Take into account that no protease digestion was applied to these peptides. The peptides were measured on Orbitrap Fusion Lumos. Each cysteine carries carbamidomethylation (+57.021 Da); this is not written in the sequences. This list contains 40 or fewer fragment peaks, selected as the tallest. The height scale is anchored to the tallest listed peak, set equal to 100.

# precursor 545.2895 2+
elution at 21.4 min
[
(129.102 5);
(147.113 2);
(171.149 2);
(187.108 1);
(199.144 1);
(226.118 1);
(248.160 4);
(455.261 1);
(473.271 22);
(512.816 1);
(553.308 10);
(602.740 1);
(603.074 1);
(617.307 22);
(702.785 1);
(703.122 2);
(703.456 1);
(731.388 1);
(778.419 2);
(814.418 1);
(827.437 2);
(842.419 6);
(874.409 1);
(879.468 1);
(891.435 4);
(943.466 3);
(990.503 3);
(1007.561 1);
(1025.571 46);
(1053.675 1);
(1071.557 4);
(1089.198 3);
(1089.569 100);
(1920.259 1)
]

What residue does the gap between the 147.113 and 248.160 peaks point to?
Gap: 101.047 | Match: threonine (T) | Residue mass: 101.048

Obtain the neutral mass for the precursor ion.
Taking the proton mass 1.00728 off the m/z and then multiplying by 2 gives 1088.564 Da.

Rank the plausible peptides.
{"VVM(ox)RDPQTK": "99%"}

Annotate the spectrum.
147.113 [y1 +K], 248.160 [y2 +T], 473.271 [y4 +PQ], 891.435 [y7 +M(ox)RD], 990.503 [y8 +V], 199.144 [b2 +VV], 617.307 [b5 +M(ox)RD], 842.419 [b7 +PQ], 943.466 [b8 +T], 129.102 [y1-H2O], 455.261 [y4-H2O], 827.437 [y7-CH4SO], 874.409 [y7-NH3], 553.308 [b5-CH4SO], 778.419 [b7-CH4SO], 879.468 [b8-CH4SO], 171.149 [a2], 814.418 [a7], 1089.569 [parent]

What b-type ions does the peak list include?
b2, b5, b7 and b8.

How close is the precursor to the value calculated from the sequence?
The calculated m/z comes out at 545.2897, for an error of -0.4 ppm.

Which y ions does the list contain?
y1, y2, y4, y7 and y8.

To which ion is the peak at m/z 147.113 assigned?
The annotation at m/z 147.113 is y1, which stands for the last residue (K), charge 1+.